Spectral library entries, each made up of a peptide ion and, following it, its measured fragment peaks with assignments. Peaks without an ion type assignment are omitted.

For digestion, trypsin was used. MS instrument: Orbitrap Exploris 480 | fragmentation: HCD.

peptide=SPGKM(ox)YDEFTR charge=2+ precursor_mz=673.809
1) 136.076 = 37 immonium Y
2) 157.098 = 28 a2
3) 175.119 = 14 y1
4) 185.092 = 15 b2
5) 242.112 = 8 b3
6) 283.177 = 12 int PGK
7) 370.207 = 12 b4
8) 549.765 = 12 y9-CH4SO 2+
9) 552.282 = 25 y4
10) 553.254 = 13 y8 2+
11) 581.766 = 19 y9 2+
12) 598.295 = 19 y10-CH4SO 2+
13) 630.291 = 53 y10 2+
14) 641.810 = 100 precursor-CH4SO 2+
15) 664.799 = 22 precursor-H2O 2+
16) 667.301 = 13 y5
17) 830.373 = 36 y6
18) 913.411 = 36 y7-CH4SO
19) 977.405 = 30 y7
20) 1098.520 = 20 y9-CH4SO
21) 1162.527 = 18 y9
Match probability: 99%

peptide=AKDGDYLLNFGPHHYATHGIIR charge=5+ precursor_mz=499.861
1) 110.072 = 19 immonium H
2) 120.081 = 31 immonium F
3) 136.076 = 100 immonium Y
4) 175.120 = 15 y1
5) 298.189 = 16 y5 2+
6) 453.577 = 18 y12 3+
7) 458.309 = 22 y4
8) 473.216 = 64 int HYAT
9) 502.602 = 28 y13 3+
10) 525.296 = 18 y9-H2O 2+
11) 534.298 = 14 y9 2+
12) 540.615 = 35 y14 3+
13) 540.950 = 44 y14 3+ isotope
14) 578.310 = 26 y15 3+
15) 602.821 = 12 y10 2+
16) 650.283 = 36 b6
17) 679.863 = 26 y12 2+
18) 753.396 = 21 y13 2+
19) 763.367 = 25 b7
20) 810.417 = 19 y14 2+
21) 930.529 = 12 y8
Match probability: 99%

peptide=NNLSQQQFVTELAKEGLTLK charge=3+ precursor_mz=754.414
1) 120.082 = 18 immonium F
2) 129.103 = 34 y1-H2O
3) 147.114 = 13 y1
4) 173.129 = 16 int LS-CO
5) 201.124 = 11 int LS
6) 212.068 = 23 b2-NH3
7) 229.095 = 100 b2
8) 257.127 = 15 int QQ
9) 325.153 = 18 b3-NH3
10) 342.180 = 34 b3
11) 412.186 = 12 b4-NH3
12) 724.921 = 20 y13 2+
13) 788.494 = 12 y7
14) 788.962 = 16 y14 2+
15) 843.975 = 13 y15-H2O 2+
16) 844.475 = 18 y15-NH3 2+
17) 852.995 = 28 y15 2+
18) 859.524 = 23 y8
19) 908.504 = 17 y16-NH3 2+
20) 917.007 = 14 y16 2+
21) 952.025 = 18 y17-NH3 2+
22) 960.530 = 46 y17 2+
23) 1202.712 = 32 y11
24) 1301.776 = 19 y12
25) 1448.841 = 15 y13
Match probability: 99%

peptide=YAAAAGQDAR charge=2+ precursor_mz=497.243
1) 115.087 = 20 int AA-CO
2) 136.076 = 73 immonium Y
3) 143.083 = 15 int AA
4) 175.120 = 14 y1
5) 207.114 = 78 a2
6) 214.120 = 6 int AAA
7) 235.109 = 71 b2
8) 246.157 = 35 y2
9) 306.146 = 40 b3
10) 309.156 = 8 y6 2+
11) 349.190 = 6 a4
12) 377.183 = 9 b4
13) 546.267 = 53 y5
14) 617.303 = 79 y6
15) 688.340 = 62 y7
16) 759.378 = 100 y8
17) 830.416 = 42 y9
Match probability: 99%

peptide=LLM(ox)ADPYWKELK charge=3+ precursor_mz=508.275
1) 129.103 = 55 y1-H2O
2) 130.087 = 17 y1-NH3
3) 136.077 = 30 immonium Y
4) 147.114 = 32 y1
5) 191.086 = 22 int M(ox)A-CO
6) 199.181 = 88 a2
7) 219.082 = 35 int M(ox)A
8) 227.178 = 26 b2
9) 260.198 = 26 y2
10) 261.129 = 21 int LM(ox)
11) 334.109 = 36 int M(ox)AD
12) 371.231 = 20 y3-H2O
13) 482.272 = 100 y7 2+
14) 517.336 = 16 y4
15) 575.310 = 17 y9 2+
16) 616.825 = 35 y10-CH4SO 2+
17) 648.813 = 43 y10 2+
18) 703.422 = 56 y5
19) 866.488 = 25 y6
20) 963.536 = 89 y7
Match probability: 99%